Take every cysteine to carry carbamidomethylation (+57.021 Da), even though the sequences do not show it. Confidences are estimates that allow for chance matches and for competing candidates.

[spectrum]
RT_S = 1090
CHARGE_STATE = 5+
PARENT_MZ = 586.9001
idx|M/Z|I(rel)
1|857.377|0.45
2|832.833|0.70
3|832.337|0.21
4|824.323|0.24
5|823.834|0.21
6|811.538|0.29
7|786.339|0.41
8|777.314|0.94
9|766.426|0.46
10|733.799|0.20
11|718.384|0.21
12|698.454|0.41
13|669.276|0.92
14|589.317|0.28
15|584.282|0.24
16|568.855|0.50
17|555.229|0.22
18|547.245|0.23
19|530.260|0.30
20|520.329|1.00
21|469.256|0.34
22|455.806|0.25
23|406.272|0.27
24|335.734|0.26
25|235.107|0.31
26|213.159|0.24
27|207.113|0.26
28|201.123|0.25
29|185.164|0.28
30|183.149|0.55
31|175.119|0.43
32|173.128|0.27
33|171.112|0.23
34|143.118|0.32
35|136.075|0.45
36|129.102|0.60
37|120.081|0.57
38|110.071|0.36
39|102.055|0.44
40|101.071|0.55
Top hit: KKTVAGIIVEPIQSEGGDNHASDDFFR
Conf.: secure, 99%
Protein: 4-aminobutyrate aminotransferase, mitochondrial (ABAT, P80404)
Order taken from the database: T3-I7, I12-Q13, G16-H20, S22-D23
Assignments:
175.12 y1
469.26 y3
584.28 y4
786.34 y6
857.38 y7
669.28 y12(2+)
733.80 y13(2+)
777.31 y14(2+)
129.10 b2(2+)
698.45 b7
811.54 b8
406.27 b8(2+)
455.81 b9(2+)
520.33 b10(2+)
568.86 b11(2+)
832.34 y15-H2O(2+)
832.83 y15-NH3(2+)
171.11 b3-NH3(2+)
173.13 int(TV-CO)
185.16 int(IV-CO)
201.12 int(TV)
213.16 int(IV)
101.07 Imm-Q
102.06 Imm-E
110.07 Imm-H
120.08 Imm-F

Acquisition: Taxon: Homo sapiens. Peptides were generated by digestion with trypsin. Spectra were acquired by HCD fragmentation.